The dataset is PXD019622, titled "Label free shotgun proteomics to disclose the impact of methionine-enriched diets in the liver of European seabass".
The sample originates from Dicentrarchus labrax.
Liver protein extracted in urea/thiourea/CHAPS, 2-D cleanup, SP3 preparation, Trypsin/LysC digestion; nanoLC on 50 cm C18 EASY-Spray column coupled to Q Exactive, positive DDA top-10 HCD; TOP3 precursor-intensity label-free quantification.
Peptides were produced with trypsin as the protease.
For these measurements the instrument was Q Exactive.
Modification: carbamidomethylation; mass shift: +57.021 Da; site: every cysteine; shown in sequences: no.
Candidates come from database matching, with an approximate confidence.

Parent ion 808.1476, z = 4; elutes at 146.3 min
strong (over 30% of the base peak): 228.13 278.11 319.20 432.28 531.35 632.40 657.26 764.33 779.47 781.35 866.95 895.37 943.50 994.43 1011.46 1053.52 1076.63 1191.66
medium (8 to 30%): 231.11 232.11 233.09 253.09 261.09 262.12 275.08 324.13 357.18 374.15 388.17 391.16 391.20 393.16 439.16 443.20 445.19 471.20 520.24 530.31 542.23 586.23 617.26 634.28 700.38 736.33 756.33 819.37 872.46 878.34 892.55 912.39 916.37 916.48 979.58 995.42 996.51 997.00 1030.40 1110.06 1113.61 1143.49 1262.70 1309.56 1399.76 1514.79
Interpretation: YNLENFMVINCVAFDHADPSIFTVLTAK
Confidence: 99%
Share of listed intensity explained: 78%; Bond coverage: 22 of 27; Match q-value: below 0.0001; Protein match: Homogentisate 1,2-dioxygenase (hgd, A0A8C4HIJ2); Residues: 289-316; Protein's organism: Dicentrarchus labrax; Observed mass: 3228.561 Da; Stretches of unproven order: Y1-N2, N10-C11, A13-F14, T26-K28
Ions assigned: 228.13 -> internal NL, 231.11 -> internal MV, 253.09 -> internal DH, 261.09 -> b2-NH3, 262.12 -> internal NF, 275.08 -> internal NC, 278.11 -> b2, 319.20 -> y3, 324.13 -> internal DHA, 357.18 -> internal NLE, 374.15 -> internal NCV, 388.17 -> internal INC, 391.16 -> internal ENF, 391.20 -> b3, 393.16 -> internal NFM, 432.28 -> y4, 439.16 -> internal DHAD, 445.19 -> internal NCVA, 471.20 -> internal AFDH, 520.24 -> b4, 530.31 -> y10-NH3²⁺, 531.35 -> y5, 617.26 -> b5-NH3, 632.40 -> y6, 634.28 -> b5, 700.38 -> y13²⁺, 764.33 -> b6-NH3, 779.47 -> y7, 781.35 -> b6, 866.95 -> y16²⁺, 892.55 -> y8, 895.37 -> b7-NH3, 912.39 -> b7, 916.48 -> y17²⁺, 979.58 -> y9, 994.43 -> b8-NH3, 1011.46 -> b8, 1053.52 -> y19²⁺, 1076.63 -> y10, 1110.06 -> y20²⁺, 1191.66 -> y11, 1262.70 -> y12, 1399.76 -> y13, 1514.79 -> y14